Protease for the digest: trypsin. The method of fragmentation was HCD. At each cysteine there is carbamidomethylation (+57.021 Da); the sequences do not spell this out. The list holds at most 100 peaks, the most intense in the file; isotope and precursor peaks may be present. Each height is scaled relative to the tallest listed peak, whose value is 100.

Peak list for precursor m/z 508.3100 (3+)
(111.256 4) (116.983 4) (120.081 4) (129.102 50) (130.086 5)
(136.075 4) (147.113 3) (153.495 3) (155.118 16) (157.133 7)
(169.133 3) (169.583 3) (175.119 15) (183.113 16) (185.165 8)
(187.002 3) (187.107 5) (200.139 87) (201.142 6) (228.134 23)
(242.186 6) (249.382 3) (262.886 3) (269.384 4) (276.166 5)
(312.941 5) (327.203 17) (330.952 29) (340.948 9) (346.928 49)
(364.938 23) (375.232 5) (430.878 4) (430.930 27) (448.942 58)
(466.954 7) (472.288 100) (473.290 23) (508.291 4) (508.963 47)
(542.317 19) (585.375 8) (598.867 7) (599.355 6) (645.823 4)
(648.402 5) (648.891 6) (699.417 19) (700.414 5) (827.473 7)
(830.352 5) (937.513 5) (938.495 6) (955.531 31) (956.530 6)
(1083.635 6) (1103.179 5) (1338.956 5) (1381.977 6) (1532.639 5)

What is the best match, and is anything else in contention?
NLVLKQQNLPVTR (fairly confident, 90%)

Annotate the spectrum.
- 175.12: y1
- 200.14: a2
- 201.14: a2 M+1
- 228.13: b2
- 242.19: internal LK
- 276.17: y2
- 327.20: b3
- 375.23: y3
- 472.29: y4
- 473.29: y4 M+1
- 542.32: y9++
- 585.38: y5
- 699.42: y6
- 700.41: y6 M+1
- 827.47: y7
- 937.51: y8-H2O
- 955.53: y8
- 956.53: y8 M+1
- 1083.64: y9

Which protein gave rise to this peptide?
Sec1 family domain-containing protein 1 (SCFD1, Q8WVM8), residues 537 to 549.

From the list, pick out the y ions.
y1, y2, y3, y4, y5, y6, y7, y8 and y9.

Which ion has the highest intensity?
The signal at m/z 472.288 corresponds to y4, namely the last 4 residues (PVTR), charge 1+.